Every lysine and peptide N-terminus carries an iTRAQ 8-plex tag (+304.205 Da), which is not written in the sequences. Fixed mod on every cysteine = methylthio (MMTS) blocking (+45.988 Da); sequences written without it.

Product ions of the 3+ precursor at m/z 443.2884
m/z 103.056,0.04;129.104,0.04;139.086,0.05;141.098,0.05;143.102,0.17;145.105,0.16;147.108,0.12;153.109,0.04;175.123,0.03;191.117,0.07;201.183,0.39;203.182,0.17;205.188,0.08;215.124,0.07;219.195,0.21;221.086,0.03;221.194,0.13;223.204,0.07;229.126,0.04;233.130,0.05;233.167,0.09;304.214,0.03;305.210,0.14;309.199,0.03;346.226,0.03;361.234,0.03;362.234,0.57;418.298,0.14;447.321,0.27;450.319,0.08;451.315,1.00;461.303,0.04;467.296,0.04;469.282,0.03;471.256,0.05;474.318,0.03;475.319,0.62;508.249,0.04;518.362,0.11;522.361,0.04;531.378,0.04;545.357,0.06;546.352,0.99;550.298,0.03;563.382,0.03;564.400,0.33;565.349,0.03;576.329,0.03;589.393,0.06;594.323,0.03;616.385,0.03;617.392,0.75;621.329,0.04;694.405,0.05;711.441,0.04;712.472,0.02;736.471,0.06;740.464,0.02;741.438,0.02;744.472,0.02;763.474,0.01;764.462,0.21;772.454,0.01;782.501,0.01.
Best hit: GLAAFLK [99%]
Elemental formula: C49[13C]14H106N14[15N]2O14 | Calculated monoisotopic mass: 1326.8485 Da | Precursor error: -3.8 ppm | Intensity explained: 61% | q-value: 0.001 | Taxon: Homo sapiens | Measured neutral mass: 1326.843 Da
Marked peaks: y1 = 451.315 | y2 = 564.400 | y4 = 782.501 | b1 = 362.234 | b2 = 475.319 | b3 = 546.352 | b4 = 617.392 | b5 = 764.462 | a2 = 447.321 | a3 = 518.362 | a4 = 589.393 | whole tag = 305.210

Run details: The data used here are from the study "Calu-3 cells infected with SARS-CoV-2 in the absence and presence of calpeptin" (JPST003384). The sample is from Homo sapiens. The sample: strain: Calu-3; material: cells. Digested with trypsin. These spectra were measured on TripleTOF 5600.